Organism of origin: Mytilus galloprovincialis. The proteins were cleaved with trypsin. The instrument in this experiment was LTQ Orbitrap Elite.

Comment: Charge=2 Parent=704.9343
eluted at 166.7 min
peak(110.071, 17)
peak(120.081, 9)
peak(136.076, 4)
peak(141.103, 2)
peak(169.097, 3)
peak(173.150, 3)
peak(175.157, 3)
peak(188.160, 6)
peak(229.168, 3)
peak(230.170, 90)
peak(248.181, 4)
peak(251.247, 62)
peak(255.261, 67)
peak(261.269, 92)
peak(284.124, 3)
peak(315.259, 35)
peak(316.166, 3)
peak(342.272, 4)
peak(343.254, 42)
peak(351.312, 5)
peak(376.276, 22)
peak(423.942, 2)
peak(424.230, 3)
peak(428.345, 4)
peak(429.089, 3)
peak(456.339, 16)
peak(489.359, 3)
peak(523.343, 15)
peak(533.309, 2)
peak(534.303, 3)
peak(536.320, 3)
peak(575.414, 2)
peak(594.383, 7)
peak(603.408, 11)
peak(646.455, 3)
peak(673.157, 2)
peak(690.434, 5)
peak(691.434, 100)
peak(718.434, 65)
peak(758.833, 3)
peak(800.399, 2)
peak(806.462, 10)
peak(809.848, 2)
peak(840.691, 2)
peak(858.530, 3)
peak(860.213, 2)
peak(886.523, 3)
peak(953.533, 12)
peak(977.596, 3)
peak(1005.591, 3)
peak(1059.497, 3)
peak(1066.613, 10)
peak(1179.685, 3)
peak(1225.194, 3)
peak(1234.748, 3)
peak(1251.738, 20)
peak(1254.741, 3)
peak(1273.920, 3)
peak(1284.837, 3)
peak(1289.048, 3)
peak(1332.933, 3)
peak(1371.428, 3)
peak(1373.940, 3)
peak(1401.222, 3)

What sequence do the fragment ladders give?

The neutral mass calculated from the precursor m/z 704.9343 and charge 2+ is 1407.854 Da.

Starting from water plus a proton (19.018), the y series reads from the C-terminus:
y1 376.276: +357.258 = K(+229.16)
y2 523.343: +147.067 = F
y3 594.383: +71.040 = A
y4 691.434: +97.051 = P
y5 806.462: +115.028 = D
y6 953.533: +147.071 = F
y7 1066.613: +113.080 = L/I
Gap between the last y ion and the whole peptide (MH+): 342.25 = L/I with the terminal +229.16

Reading from the N-terminal end, the b series starts at a proton (1.007):
b1 343.254: +342.247 = L/I with the terminal +229.16
b2 456.339: +113.085 = L/I
b3 603.408: +147.069 = F
b4 718.434: +115.026 = D
b6 886.523: +168.089 = a gap consistent with A + P
MH+ - H2O - last b ion: 504.33 = a gap consistent with F + K(+229.16)

The matching peptide is (+229.16)-IIFDPAFK(+229.16); 1407.853 Da is its calculated mass. Caveat: nothing in these steps tells L from I.

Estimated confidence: very high
What each peak is:
ion	m/z
y1 +K(+229.16)	376.276
y2 +F	523.343
y3 +A	594.383
y4 +P	691.434
y5 +D	806.462
y6 +F	953.533
y7 +I	1066.613
b1 +(+229.16)-I	343.254
b2 +I	456.339
b3 +F	603.408
b4 +D	718.434
b6 +PA	886.523
a1	315.259
a2	428.345
a3	575.414
a6	858.530
int(PA-CO)	141.103
int(PA)	169.097
int(DPA)	284.124
int(PAF)	316.166
F immonium	120.081
intact tag	230.170